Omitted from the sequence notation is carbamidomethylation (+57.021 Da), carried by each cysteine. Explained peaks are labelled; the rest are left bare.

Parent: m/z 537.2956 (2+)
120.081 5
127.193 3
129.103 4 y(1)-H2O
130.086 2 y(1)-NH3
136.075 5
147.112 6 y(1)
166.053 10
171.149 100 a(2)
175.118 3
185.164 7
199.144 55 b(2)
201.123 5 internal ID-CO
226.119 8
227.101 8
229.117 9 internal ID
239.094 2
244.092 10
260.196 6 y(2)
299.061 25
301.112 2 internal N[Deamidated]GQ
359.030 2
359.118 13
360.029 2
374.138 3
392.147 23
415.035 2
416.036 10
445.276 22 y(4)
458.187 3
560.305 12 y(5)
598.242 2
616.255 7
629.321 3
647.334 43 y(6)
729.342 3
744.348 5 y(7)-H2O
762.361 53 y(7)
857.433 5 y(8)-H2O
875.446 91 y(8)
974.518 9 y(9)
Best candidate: VVIDSN[Deamidated]GQIK
Assignment confidence: 99%
Chemical formula: C46H80N12O17; Calculated mass: 1072.5764 Da; Precursor error: +0.2 ppm; Share of listed intensity explained: 73%; Backbone bonds with an ion: 8 of 9; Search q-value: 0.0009; Source protein: Major vault protein (MVP, A0A2B4S2W7); Residues: 82-91; Measured neutral mass: 1072.577 Da

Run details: Proteolysis was carried out with trypsin. The data were collected using HCD fragmentation.